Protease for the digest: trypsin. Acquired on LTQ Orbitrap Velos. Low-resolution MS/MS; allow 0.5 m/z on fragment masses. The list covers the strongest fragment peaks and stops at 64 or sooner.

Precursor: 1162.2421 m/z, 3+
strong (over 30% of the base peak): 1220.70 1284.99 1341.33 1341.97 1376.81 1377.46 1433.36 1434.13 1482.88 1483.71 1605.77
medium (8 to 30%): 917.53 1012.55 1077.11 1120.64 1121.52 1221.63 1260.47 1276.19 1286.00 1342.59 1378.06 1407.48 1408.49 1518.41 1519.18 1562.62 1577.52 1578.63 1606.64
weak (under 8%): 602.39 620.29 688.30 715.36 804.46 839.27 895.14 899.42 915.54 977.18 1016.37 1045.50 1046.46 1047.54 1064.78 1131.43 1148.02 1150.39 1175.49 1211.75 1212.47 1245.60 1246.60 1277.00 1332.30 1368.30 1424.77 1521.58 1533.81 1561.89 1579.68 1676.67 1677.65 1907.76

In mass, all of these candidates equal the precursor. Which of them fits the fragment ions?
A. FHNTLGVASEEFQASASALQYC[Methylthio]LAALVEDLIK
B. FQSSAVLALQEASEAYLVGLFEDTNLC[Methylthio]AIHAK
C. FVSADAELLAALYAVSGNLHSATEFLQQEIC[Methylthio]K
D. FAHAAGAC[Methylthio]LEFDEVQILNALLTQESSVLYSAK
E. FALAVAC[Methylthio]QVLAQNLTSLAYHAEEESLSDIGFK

B (FQSSAVLALQEASEAYLVGLFEDTNLC[Methylthio]AIHAK). Ion matches (b and y): 7 for A, 30 for B, 3 for C, 2 for D and 4 for E.

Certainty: 99%
Marked peaks:
mz,ion
620.29,b6
688.30,y6
715.36,b7-H2O
804.46,b8
899.42,b9-H2O
915.54,y8
917.53,b9
977.18,y17++
1012.55,y18++ or y28+++
1016.37,y9
1045.50,b10
1077.11,y19++
1120.64,y20++
1131.43,y10
1220.70,y22++
1245.60,b12
1246.60,b12 iso1
1260.47,y11
1284.99,y23++
1341.33,y24++
1342.59,b25++
1376.81,y25++
1407.48,y12
1408.49,y12 iso1
1433.36,y26++
1482.88,y27++
1518.41,y28++
1561.89,y29++
1577.52,y14
1578.63,y14 iso1
1605.77,y30++
1676.67,y15
1677.65,y15 iso1
1907.76,b18